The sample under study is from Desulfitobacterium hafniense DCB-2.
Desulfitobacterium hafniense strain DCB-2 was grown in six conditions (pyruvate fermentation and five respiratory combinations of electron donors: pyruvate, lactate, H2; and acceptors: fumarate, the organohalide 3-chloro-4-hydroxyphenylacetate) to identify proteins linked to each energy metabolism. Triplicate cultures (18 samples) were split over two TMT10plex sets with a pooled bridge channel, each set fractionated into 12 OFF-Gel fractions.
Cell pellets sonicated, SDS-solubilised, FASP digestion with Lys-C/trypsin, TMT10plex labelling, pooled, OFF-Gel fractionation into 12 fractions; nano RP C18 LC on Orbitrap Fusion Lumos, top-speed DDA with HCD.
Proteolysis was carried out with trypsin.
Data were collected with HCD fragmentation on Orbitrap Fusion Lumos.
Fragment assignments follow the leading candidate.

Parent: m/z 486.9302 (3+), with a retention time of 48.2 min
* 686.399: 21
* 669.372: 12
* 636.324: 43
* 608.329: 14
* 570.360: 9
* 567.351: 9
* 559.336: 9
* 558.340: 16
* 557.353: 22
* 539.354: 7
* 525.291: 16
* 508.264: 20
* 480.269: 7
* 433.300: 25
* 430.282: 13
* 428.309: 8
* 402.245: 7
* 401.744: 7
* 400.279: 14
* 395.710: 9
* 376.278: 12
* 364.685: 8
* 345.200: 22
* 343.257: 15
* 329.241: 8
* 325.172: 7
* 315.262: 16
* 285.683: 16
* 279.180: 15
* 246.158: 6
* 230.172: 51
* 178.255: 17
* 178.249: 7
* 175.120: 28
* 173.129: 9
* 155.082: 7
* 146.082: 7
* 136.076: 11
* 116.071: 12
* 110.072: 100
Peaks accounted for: 110.072 is immonium H | 230.172 is tag ion | 636.324 is b3 | 175.120 is y1 | 345.200 is b1 | 686.399 is y6 | 508.264 is b2 | 558.340 is y5 | 608.329 is a3 | 430.282 is y4 | 669.372 is y6-NH3 | 136.076 is immonium Y | 480.269 is a2 | 246.158 is y2
Peptide matches: {"(+229.16)-DYQHQQALAR": "99%"}
Elemental formula: C60[13C]4H100N19[15N]O19; Precursor error: +7.5 ppm; Share of listed intensity explained: 55%; Backbone bonds with an ion: 8 of 9; Protein: Outer membrane efflux protein (Dhaf_4479, B8FWI2); Organism: Desulfitobacterium hafniense; Termini: one end was not made by the enzyme; Order taken from the database: A7-L8